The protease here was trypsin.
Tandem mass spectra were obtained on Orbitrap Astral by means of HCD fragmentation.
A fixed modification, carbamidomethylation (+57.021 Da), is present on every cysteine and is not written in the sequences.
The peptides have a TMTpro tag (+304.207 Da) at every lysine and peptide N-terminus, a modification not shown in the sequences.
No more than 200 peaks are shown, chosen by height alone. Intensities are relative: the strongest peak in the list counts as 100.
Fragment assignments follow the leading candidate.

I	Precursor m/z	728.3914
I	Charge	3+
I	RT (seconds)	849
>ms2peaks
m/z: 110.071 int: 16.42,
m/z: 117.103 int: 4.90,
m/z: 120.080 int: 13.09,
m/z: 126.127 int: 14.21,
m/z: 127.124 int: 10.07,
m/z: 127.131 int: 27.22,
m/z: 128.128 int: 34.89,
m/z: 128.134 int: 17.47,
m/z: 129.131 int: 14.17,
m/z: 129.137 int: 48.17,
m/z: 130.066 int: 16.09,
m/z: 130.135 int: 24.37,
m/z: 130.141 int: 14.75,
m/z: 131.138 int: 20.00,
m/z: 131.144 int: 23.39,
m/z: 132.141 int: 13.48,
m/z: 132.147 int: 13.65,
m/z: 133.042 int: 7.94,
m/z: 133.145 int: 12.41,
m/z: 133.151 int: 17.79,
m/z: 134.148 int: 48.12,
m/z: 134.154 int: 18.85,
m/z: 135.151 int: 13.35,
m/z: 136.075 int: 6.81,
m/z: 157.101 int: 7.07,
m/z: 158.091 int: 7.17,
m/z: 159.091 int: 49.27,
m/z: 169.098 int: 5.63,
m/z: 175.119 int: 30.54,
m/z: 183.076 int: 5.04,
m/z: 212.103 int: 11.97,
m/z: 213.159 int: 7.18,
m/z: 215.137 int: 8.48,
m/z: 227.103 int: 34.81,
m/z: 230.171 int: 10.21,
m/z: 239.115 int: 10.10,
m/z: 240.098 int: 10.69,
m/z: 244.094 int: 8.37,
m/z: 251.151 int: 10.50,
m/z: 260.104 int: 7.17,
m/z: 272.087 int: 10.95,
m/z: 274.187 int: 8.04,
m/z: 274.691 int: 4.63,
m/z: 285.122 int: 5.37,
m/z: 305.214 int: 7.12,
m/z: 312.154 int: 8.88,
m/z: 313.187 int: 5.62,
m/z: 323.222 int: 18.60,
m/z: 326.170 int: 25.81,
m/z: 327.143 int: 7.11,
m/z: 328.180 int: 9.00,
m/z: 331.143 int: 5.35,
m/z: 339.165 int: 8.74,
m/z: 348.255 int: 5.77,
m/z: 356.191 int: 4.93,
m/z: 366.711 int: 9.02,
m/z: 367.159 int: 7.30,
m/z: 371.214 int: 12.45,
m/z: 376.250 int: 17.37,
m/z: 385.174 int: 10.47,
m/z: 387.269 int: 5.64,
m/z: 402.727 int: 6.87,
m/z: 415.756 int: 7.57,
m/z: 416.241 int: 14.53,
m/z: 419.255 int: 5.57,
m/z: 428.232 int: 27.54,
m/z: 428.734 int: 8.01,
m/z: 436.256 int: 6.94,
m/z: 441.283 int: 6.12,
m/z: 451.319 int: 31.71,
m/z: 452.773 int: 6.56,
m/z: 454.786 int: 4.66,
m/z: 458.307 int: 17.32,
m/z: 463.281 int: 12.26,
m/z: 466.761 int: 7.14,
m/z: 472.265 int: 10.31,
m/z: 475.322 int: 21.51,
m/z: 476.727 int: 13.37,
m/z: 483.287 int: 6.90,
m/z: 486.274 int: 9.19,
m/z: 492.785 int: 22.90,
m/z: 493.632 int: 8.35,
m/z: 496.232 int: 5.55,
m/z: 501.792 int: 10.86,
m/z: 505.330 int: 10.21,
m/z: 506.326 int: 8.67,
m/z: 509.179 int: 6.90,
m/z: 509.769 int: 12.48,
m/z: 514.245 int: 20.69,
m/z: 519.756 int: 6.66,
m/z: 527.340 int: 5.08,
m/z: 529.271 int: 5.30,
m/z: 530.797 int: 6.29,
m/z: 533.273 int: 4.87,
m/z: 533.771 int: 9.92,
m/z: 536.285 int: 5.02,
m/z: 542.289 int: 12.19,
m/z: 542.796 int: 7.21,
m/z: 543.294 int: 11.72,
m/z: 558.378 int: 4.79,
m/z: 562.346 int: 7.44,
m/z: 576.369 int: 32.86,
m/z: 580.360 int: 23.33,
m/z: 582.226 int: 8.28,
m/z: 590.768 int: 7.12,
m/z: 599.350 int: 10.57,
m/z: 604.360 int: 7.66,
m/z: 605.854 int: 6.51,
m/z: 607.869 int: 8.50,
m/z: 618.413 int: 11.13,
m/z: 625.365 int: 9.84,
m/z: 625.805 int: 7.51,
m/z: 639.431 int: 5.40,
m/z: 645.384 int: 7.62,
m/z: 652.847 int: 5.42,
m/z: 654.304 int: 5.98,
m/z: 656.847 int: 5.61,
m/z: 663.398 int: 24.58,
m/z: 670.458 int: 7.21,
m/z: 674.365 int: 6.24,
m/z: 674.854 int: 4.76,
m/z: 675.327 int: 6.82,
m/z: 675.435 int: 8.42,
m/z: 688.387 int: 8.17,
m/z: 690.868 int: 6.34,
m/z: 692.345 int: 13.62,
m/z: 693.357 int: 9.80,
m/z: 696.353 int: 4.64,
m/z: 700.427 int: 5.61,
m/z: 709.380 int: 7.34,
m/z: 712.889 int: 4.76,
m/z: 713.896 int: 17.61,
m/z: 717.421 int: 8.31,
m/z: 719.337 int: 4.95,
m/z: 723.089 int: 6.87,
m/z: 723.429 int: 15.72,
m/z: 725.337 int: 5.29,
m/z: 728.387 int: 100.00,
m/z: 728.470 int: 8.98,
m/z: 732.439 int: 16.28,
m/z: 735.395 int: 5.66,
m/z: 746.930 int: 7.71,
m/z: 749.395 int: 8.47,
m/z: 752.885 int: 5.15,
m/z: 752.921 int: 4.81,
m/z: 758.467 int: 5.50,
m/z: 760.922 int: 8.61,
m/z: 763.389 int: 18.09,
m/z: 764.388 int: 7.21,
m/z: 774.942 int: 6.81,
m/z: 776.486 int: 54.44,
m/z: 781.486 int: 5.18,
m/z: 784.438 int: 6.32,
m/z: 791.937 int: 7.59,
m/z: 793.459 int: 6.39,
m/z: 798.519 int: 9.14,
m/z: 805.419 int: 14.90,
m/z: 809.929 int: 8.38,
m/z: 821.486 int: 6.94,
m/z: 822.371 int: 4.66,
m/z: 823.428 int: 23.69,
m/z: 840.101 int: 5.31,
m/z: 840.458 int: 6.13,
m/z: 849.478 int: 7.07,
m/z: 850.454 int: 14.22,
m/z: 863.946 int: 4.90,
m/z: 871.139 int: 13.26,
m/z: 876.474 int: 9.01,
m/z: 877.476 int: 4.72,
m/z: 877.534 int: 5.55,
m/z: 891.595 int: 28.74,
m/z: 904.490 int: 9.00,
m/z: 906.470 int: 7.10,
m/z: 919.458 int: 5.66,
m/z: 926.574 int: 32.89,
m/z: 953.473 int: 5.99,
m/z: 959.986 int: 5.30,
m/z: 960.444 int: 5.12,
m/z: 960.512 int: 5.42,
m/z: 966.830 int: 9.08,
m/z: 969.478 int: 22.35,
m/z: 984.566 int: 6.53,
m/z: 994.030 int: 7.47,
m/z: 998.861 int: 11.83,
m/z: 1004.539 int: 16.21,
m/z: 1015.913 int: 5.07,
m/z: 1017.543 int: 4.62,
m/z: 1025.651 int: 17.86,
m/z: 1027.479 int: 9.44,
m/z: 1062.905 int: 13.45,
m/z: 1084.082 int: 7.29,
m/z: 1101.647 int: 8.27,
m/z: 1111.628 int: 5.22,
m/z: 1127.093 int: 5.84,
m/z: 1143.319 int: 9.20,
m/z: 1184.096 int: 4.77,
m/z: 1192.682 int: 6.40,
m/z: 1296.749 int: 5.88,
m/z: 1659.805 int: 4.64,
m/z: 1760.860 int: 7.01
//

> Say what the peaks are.
y1 +R = 175.12, y2 +V = 274.19, y3 +L = 387.27, y4 +A = 458.31, y6 +LV = 670.46, y7 +Q = 798.52, y8 +Q = 926.57, y9 +V = 1025.65, b2 +GT = 463.28, b3 +L = 576.37, b5 +CS = 823.43, b7 +M[Oxidation]G = 1027.48, y1-NH3 = 158.09, y4-NH3 = 441.28, y7-NH3 = 781.49, y12-CH4SO = 1296.75, b5-H2O = 805.42, b6-CH4SO = 906.47, prec+++ = 728.39, C(cam) immonium = 133.04, intact tag = 305.21, reporter ion = 126.13, reporter ion = 127.12, reporter ion = 127.13, reporter ion = 128.13, reporter ion = 128.13, reporter ion = 129.13, reporter ion = 129.14, reporter ion = 130.14, reporter ion = 130.14, reporter ion = 131.14, reporter ion = 131.14, reporter ion = 132.14, reporter ion = 132.15, reporter ion = 133.15, reporter ion = 133.15, reporter ion = 134.15, reporter ion = 134.15, reporter ion = 135.15

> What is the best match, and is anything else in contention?
1) GTLCSM[Oxidation]GMVQQLVALVR (90%)
2) GTLSCM[Oxidation]GMVQQLVALVR (5%)